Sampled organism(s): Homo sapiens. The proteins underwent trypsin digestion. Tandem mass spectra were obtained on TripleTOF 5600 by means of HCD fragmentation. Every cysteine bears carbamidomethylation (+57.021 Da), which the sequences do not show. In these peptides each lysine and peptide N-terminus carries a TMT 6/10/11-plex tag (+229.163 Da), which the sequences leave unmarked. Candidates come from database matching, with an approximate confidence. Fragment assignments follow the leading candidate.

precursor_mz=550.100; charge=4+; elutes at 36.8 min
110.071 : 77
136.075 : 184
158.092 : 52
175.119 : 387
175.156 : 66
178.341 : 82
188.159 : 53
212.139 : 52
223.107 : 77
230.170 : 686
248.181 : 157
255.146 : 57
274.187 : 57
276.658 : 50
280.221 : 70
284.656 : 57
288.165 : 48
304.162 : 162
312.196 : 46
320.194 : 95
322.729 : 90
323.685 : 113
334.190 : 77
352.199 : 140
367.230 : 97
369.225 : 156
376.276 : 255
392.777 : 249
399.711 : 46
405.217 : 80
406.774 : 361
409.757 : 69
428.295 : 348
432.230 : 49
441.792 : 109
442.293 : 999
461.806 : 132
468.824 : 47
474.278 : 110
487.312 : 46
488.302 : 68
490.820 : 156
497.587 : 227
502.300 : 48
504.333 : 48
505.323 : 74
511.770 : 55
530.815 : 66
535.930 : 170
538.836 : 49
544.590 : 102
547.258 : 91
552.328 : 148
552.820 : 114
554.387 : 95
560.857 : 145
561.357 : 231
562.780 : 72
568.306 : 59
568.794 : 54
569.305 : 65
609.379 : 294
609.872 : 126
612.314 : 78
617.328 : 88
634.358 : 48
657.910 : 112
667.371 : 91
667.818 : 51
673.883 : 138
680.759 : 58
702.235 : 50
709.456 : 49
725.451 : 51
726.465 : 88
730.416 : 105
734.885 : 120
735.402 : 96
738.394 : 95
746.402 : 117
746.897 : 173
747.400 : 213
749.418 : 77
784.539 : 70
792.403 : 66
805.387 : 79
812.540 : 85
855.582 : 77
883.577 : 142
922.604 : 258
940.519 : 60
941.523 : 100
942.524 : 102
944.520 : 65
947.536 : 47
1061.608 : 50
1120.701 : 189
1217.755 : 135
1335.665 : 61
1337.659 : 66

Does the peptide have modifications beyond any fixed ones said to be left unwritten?
Nope.

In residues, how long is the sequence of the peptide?
Number of residues: 15.

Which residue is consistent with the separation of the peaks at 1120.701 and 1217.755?
Gap 97.054: proline (P), residue mass 97.053.

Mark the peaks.
y1 +R 175.119 | y3 +PP 369.225 | y6 +PVK 922.604 | y6^2+ 461.806 | y8 +PT 1120.701 | y8^2+ 560.857 | y9 +P 1217.755 | y9^2+ 609.379 | y10^2+ +P 657.910 | b2^2+ +KG 322.729 | b4 +PA 812.540 | b4^2+ 406.774 | b5 +A 883.577 | b5^2+ 442.293 | b6^2+ +P 490.820 | y1-17 158.092 | y2-17 255.146 | y3-17 352.199 | y4-17 709.456 | a5 855.582 | internal PVK 554.387 | tag ion 230.170

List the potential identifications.
KGPAAPPPTPVKPPR
ID confidence: secure
Also possible: none

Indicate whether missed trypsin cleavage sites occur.
The sequence shows 1: after K1.

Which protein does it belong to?
Caveolae-associated protein 3 (CAVIN3, Q969G5), residues 197 to 211.

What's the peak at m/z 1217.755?
Identity of m/z 1217.755: y9 - the last 9 residues (PPTPVKPPR), charge 1+.